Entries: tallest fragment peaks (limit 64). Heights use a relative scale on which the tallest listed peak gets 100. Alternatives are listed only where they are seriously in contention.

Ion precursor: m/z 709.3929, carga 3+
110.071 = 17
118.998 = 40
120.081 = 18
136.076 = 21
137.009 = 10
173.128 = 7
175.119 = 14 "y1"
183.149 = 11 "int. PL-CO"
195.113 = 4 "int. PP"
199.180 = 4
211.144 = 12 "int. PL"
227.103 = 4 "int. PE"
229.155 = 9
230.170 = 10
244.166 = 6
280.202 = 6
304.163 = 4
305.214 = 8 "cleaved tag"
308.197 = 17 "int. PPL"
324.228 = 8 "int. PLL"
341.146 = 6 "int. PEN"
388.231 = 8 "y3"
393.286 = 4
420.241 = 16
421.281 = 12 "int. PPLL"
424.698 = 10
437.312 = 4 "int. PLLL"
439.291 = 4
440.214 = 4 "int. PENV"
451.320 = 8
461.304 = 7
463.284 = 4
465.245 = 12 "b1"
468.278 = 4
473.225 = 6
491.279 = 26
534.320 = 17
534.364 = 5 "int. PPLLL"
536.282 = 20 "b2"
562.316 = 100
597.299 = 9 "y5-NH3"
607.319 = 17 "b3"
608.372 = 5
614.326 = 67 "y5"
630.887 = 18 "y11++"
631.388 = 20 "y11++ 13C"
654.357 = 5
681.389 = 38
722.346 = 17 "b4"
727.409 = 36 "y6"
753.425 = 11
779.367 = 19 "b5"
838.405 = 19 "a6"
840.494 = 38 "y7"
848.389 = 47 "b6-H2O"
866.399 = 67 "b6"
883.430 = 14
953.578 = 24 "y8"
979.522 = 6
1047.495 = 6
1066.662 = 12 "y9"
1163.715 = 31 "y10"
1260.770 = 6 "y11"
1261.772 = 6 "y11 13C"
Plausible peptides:
1. [TMTpro]-C[Carbamidomethyl]AADGSPPLLLLPENVR	0.99
Mods: a TMTpro tag on the N-terminus and carbamidomethylation on C1
Formula: C87[13C]7H157N23[15N]2O28S
Bond coverage: 14 of 16
Source protein: Low-density lipoprotein receptor-related protein 2 (Lrp2, A2ARV4)
Taxon: Mus musculus
Residues the ladder does not order: P13-E14, N15-V16

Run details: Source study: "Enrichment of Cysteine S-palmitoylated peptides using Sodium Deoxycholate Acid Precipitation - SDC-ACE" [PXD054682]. The study's record names Acyrthosiphon pisum and Mus musculus. Experimental condition: material: tissue membrane protein fraction (pooled TMT mix of six tissues); tmt channels: kidney, heart, brain, liver, brown adipose tissue, white adipose tissue (2 replicates each), tissue mixture; extract: SDC-ACE enriched de-palmitoylated peptides; method: TMTpro labelling, high pH RP fractionation, Orbitrap Exploris 480, HCD; fraction: high pH fraction 05. Digestion: trypsin. The peptide ions were fragmented by HCD.